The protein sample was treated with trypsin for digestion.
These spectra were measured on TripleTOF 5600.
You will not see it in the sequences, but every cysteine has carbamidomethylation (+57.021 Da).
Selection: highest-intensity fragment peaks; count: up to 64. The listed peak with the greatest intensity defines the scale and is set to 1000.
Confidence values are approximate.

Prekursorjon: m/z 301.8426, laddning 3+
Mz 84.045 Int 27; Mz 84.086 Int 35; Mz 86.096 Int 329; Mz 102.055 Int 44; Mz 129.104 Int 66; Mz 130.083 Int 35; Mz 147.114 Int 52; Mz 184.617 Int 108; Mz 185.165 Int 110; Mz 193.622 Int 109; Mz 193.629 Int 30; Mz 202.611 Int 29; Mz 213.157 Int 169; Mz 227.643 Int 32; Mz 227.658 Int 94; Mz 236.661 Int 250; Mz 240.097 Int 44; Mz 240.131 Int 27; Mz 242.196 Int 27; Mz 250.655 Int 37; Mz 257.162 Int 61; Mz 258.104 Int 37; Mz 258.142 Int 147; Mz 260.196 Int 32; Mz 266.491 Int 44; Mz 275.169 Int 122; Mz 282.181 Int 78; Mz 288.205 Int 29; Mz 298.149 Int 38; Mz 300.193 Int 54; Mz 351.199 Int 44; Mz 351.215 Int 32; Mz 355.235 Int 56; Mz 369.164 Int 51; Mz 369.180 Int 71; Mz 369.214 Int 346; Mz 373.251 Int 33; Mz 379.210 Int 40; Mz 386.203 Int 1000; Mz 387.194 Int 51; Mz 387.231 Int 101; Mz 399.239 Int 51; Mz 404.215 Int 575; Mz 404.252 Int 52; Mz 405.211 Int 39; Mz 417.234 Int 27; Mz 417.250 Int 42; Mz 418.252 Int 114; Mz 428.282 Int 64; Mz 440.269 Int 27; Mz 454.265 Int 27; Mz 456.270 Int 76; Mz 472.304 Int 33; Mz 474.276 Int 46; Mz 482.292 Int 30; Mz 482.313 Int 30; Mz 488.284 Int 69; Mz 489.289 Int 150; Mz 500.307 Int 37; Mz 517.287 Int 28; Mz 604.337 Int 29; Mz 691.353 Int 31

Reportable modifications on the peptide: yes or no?
No, nothing to report.

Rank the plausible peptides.
1. VISSIEQK 95%

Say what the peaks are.
  386.203 y3-H2O
  404.215 y3
  369.214 b4-H2O
  86.096 Imm-L/I
  213.157 b2
  258.142 y2-NH3
  275.169 y2
  185.165 a2
  387.231 b4
  282.181 b3-H2O
  129.104 y1-H2O
  257.162 y2-H2O
  300.193 b3
  147.114 y1
  387.194 y3-NH3
  102.055 Imm-E
  500.307 b5
  691.353 y6
  482.292 b5-H2O
  202.611 y3²⁺
  604.337 y5
  84.045 Imm-E-H2O

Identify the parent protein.
14-3-3 protein eta (YWHAH, Q04917), residues 62 to 69 (other genes whose proteins hold it: 4).

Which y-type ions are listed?
y1, y2, y3, y5 and y6.

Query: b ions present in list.
b2, b3, b4 and b5.

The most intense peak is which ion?
m/z 386.203 corresponds to y3-H2O, i.e. the last 3 residues (EQK), charge 1+ after loss of water.